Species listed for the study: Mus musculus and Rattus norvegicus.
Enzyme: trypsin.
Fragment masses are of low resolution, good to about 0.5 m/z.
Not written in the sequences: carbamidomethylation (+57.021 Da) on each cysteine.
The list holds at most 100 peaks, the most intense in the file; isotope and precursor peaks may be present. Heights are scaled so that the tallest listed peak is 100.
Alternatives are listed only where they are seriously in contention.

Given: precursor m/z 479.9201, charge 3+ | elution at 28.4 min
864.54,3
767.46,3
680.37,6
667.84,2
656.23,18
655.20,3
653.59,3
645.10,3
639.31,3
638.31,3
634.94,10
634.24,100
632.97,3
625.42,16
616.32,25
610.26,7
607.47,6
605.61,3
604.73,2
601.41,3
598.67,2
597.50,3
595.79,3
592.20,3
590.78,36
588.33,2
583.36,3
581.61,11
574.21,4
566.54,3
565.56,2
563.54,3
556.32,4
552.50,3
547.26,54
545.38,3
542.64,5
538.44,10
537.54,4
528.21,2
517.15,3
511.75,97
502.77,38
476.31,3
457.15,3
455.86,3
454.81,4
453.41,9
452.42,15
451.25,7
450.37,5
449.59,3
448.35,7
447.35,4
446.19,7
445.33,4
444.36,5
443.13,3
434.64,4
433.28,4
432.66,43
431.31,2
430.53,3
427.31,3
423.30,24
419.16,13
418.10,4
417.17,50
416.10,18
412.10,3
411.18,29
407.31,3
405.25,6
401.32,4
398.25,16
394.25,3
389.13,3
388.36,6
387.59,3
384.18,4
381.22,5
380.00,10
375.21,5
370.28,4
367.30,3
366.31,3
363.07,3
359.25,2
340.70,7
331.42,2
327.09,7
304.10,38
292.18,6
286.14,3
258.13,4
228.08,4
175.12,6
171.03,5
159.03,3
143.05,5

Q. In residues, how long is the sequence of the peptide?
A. Length: 15 residues.

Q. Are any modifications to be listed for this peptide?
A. The answer is no.

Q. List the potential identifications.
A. {"GLSSAASPSPHGTLR": "firm, 99%"}

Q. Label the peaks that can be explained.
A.
b2: 171.03
y1: 175.12
b3: 258.13
b9²⁺: 380.00
b5-H2O: 398.25
b5: 416.10
b10-H2O²⁺: 419.16
y13³⁺: 423.30
y8²⁺: 432.66
y4: 446.19
y10-H2O²⁺: 502.77
y10²⁺: 511.75
y11-H2O²⁺: 538.44
y11²⁺: 547.26
b7: 574.21
y5: 583.36
y12²⁺: 590.78
y13-H2O²⁺: 625.42
y13²⁺: 634.24
y6: 680.37
y7: 767.46
y8: 864.54

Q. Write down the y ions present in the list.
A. y1, y4, y5, y6, y7, y8, y10, y11, y12 and y13.